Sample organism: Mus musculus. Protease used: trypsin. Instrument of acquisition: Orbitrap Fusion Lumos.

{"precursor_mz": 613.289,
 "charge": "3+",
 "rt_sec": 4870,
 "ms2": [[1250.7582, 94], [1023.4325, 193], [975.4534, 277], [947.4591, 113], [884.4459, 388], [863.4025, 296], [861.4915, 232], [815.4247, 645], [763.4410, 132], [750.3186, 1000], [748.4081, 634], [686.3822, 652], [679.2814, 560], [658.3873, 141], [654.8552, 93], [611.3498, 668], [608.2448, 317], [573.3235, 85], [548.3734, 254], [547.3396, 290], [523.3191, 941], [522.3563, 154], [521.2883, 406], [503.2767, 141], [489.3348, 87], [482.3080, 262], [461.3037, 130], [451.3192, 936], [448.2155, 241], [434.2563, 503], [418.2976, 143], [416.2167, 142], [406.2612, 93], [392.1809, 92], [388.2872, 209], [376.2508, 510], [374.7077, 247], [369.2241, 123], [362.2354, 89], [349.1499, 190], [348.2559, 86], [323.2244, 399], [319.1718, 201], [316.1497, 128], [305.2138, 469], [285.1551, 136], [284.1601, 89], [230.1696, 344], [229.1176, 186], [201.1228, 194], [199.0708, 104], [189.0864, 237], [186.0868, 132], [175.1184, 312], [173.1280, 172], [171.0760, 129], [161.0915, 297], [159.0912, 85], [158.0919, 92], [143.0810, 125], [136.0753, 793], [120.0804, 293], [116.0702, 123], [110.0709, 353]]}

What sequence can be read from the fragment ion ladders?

The precursor appears at m/z 613.289 with charge 3+; its neutral mass is 1836.845 Da.

Start at 19.018 (water plus a proton) and follow the y series from the C-terminus:
y1 175.1184: +156.1006 = R
y3 319.1718: +144.0534 = possibly G + S (order not shown)
y4 448.2155: +129.0437 = E
y5 608.2448: +160.0293 = C(+57.02)
y6 679.2814: +71.0366 = A
y7 750.3186: +71.0372 = A
y8 863.4025: +113.0839 = L/I
y9 1023.4325: +160.0300 = C(+57.02)
Between the last y ion and the whole peptide (MH+): 814.42 = an open gap

b series (read from the N-terminus; start 1.007, a proton):
b1 376.2508: +375.2435 = A with the terminal +304.21
b2 523.3191: +147.0683 = F
b3 686.3822: +163.0631 = Y
b4 815.4247: +129.0425 = E
b5 975.4534: +160.0287 = C(+57.02)

Putting the steps together: (+304.21)-AFYEC(+57.02)LAAC(+57.02)E[144.0534 Da]R. This is not a full sequence. L = Leu or Ile.

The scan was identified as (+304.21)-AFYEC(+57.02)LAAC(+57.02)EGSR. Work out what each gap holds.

- GS: calculated 144.053, observed 144.0534
Its calculated mass is 1836.846 Da, and the precursor gives 1836.845.

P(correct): 99%
Fragment annotation:
| m/z | ion |
|---|---|
| 120.0804 | F immonium |
| 136.0753 | Y immonium |
| 143.0810 | internal AA |
| 158.0919 | y1-17 |
| 175.1184 | y1 |
| 305.2138 | intact tag |
| 319.1718 | y3 |
| 348.2559 | a1 |
| 376.2508 | b1 |
| 448.2155 | y4 |
| 523.3191 | b2 |
| 608.2448 | y5 |
| 658.3873 | a3 |
| 679.2814 | y6 |
| 686.3822 | b3 |
| 750.3186 | y7 |
| 815.4247 | b4 |
| 863.4025 | y8 |
| 947.4591 | a5 |
| 975.4534 | b5 |
| 1023.4325 | y9 |